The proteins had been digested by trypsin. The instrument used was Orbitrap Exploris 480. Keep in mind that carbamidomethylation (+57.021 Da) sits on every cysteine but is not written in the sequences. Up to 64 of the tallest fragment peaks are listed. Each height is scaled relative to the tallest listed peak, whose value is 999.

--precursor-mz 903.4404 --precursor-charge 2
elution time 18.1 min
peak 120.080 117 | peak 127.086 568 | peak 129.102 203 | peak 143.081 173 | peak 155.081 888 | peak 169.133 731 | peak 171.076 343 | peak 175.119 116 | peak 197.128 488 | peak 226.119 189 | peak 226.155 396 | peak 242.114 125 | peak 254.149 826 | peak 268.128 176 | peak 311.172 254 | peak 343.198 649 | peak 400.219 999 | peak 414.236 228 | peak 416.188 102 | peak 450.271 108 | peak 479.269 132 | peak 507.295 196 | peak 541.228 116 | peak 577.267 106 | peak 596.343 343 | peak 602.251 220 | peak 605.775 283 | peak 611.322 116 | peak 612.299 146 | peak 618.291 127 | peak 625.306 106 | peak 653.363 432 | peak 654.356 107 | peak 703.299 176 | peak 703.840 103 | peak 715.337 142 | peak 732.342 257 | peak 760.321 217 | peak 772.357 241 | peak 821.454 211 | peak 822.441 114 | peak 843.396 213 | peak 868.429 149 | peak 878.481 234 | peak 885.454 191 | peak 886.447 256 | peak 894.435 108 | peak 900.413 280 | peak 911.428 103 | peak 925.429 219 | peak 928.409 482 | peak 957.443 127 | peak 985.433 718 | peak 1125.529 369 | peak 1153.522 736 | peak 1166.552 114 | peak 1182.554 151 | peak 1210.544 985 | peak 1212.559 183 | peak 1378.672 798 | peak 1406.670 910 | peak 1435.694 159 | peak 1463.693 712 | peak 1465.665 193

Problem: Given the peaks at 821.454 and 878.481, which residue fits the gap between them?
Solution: The spacing comes out at 57.027. That corresponds to glycine (G), residue mass 57.021.

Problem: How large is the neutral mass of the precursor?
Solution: (m/z − 1.00728) × 2 = 1804.866 Da.

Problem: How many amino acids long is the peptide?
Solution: The peptide has 21 residues.

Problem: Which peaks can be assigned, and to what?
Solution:
int. GP-CO	127.09
int. GP	155.08
int. PV-CO	169.13
int. PV	197.13
int. GPA	226.12
int. GPV	254.15
int. GPVG	311.17
y4	343.20
y5	400.22
b4	416.19
int. PVGPV	450.27
int. PVGPVG	507.30
b13++	577.27
y7	596.34
b6	602.25
b14++	605.78
y8	653.36
b7	703.30
b16++	703.84
b17++	732.34
b8	760.32
b18-NH3++	772.36
y10	821.45
y11	878.48
precursor-H2O++	894.44
a10	900.41
b10	928.41
a11	957.44
b11	985.43
a13	1125.53
b13	1153.52
a14	1182.55
b14	1210.54
a16	1378.67
b16	1406.67
a17	1435.69
b17	1463.69

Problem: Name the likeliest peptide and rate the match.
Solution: SGDRGETGPAGPAGPVGPVGA
Estimated confidence: almost certain, 99%